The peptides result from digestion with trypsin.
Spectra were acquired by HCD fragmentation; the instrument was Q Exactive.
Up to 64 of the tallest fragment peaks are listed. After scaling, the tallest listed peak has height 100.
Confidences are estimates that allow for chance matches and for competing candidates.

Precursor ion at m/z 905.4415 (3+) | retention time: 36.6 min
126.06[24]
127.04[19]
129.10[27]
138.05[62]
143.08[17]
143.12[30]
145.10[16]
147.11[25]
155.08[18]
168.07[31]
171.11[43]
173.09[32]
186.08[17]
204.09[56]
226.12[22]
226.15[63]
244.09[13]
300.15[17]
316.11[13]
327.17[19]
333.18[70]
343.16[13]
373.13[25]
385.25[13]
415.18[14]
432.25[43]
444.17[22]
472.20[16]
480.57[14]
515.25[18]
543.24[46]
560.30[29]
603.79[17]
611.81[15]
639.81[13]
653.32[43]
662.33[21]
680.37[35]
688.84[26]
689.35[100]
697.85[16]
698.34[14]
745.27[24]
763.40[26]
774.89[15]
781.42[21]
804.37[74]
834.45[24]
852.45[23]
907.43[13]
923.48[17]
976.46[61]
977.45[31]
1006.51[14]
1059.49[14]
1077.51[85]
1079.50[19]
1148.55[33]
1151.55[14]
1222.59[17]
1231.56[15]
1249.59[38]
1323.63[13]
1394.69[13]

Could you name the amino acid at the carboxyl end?
Lysine, K.

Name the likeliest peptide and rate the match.
1) VAEDGAPKPATNATAATATATN[+0.9840]EQVGEK	99%

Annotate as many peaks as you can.
129.10 is y1-H2O, 143.08 is int. AA, 143.12 is a2, 145.10 is int. AT-CO, 147.11 is y1, 155.08 is int. AT-H2O, 171.11 is b2, 173.09 is int. AT, 226.12 is int. GAP, 226.15 is int. PK, 244.09 is int. DGA, 300.15 is b3, 316.11 is int. AED, 333.18 is y3, 373.13 is int. N[+0.9840]EQ, 415.18 is b4, 432.25 is y4, 472.20 is b5, 515.25 is a6, 543.24 is b6, 560.30 is y5, 611.81 is b13(2+), 653.32 is b14-H2O(2+), 662.33 is b14(2+), 688.84 is b15-H2O(2+), 689.35 is y6, 697.85 is b15(2+), 774.89 is b17-H2O(2+), 804.37 is y7, 976.46 is y9, 1059.49 is y10-H2O, 1077.51 is y10, 1148.55 is y11, 1222.59 is b13, 1249.59 is y12, 1394.69 is b15

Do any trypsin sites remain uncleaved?
Missed sites: 0.